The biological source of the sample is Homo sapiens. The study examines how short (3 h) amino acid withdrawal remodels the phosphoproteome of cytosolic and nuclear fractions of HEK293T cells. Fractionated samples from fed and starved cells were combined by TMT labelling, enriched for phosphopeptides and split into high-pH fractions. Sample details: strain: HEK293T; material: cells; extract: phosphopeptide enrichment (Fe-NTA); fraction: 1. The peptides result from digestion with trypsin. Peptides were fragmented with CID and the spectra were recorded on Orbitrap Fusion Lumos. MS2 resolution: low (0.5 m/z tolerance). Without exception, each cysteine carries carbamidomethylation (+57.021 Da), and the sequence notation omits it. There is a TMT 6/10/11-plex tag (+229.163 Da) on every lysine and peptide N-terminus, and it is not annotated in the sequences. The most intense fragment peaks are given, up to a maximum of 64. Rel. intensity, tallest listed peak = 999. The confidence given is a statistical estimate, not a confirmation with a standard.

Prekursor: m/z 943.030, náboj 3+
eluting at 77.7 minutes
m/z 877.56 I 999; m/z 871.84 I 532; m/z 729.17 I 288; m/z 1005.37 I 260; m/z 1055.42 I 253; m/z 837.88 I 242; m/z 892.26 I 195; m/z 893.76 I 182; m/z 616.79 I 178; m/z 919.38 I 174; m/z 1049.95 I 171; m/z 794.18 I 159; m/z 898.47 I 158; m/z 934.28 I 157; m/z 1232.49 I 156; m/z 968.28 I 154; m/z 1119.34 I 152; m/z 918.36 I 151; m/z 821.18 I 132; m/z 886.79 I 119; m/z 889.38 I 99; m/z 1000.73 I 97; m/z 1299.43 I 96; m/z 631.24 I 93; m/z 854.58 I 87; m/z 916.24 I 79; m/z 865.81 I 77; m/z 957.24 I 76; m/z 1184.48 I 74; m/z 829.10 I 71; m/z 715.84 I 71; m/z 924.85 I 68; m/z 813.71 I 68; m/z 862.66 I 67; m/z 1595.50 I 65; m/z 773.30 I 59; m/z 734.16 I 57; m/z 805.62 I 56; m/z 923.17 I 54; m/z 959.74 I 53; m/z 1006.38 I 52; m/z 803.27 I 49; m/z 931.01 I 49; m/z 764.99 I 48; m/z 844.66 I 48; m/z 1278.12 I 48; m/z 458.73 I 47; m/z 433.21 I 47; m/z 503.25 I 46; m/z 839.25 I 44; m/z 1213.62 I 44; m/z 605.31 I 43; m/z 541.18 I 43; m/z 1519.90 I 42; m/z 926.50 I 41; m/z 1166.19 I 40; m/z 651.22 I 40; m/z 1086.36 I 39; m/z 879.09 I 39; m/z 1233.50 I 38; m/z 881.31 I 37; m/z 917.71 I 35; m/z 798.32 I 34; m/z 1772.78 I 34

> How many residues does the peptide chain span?
20 residues.

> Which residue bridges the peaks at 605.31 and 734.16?
A residue mass of 129.04, that of glutamate (E), matches the observed gap of 128.85.

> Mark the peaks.
433.21 is y3 | 729.17 is y5 | 892.26 is y6 | 1055.42 is y7 | 1184.48 is y8 | 1299.43 is y9 | 1595.50 is y11 | 798.32 is y11²⁺ | 854.58 is y12²⁺ | 605.31 is b3 | 734.16 is b4 | 821.18 is b5 | 934.28 is b6 | 1005.37 is b7 | 1119.34 is b8 | 1232.49 is b9 | 616.79 is b9²⁺ | 764.99 is b11²⁺ | 1772.78 is b13 | 886.79 is b13²⁺ | 968.28 is b14²⁺ | 1049.95 is b15²⁺ | 631.24 is y5-H3PO4 | 794.18 is y6-H3PO4 | 957.24 is y7-H3PO4 | 1086.36 is y8-H3PO4 | 805.62 is y12-H3PO4²⁺ | 862.66 is y13-H3PO4²⁺ | 898.47 is y14-H3PO4²⁺ | 803.27 is b5-H2O | 916.24 is b6-H2O | 651.22 is b10-H3PO4²⁺ | 715.84 is b11-H3PO4²⁺ | 773.30 is b12-H3PO4²⁺ | 837.88 is b13-H3PO4²⁺ | 877.56 is b13-H2O²⁺ | 919.38 is b14-H3PO4²⁺ | 1000.73 is b15-H3PO4²⁺ | 1213.62 is b18-H3PO4²⁺ | 1278.12 is b19-H3PO4²⁺ | 1006.38 is b7+i | 1233.50 is b9+i

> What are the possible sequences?
#1 EMDESLANLS(ph)EDEYYS(ph)EEER - 0.99

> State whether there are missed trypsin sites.
No missed cleavages.

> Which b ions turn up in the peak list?
b3, b4, b5, b6, b7, b8, b9, b11, b13, b14 and b15.

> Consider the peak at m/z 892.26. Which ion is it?
The ion y6 accounts for m/z 892.26: the last 6 residues (YSEEER), charge 1+.